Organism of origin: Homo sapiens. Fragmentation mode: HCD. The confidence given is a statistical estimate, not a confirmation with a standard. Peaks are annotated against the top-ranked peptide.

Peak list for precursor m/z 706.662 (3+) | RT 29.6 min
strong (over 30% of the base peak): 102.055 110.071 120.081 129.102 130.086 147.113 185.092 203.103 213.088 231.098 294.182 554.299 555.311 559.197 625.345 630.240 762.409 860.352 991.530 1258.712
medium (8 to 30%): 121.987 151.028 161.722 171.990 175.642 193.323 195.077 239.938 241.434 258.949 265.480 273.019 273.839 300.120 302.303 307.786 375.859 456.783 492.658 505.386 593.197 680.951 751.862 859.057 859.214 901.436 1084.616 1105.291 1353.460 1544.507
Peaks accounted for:
m/z 147.113: y_1 +K
m/z 294.182: y_2 +F
m/z 554.299: y_4 +PY
m/z 231.098: b_2 +(ac)-ST
m/z 129.102: y_1-H2O
m/z 130.086: y_1-NH3
m/z 213.088: b_2-H2O
m/z 300.120: b_3-H2O
m/z 102.055: a_1
m/z 203.103: a_2
m/z 110.071: imm. H
m/z 120.081: imm. F
Plausible peptides:
1. (ac)-STSSSC(cam)HAPAVTQHAPYFK, probability 90%
Share of listed intensity explained: 41%; Backbone bonds with an ion: 4 of 18; Source protein: Thioredoxin-dependent peroxide reductase, mitochondrial (PRDX3, P30048); Protein positions: 55-73; Protein's organism: Homo sapiens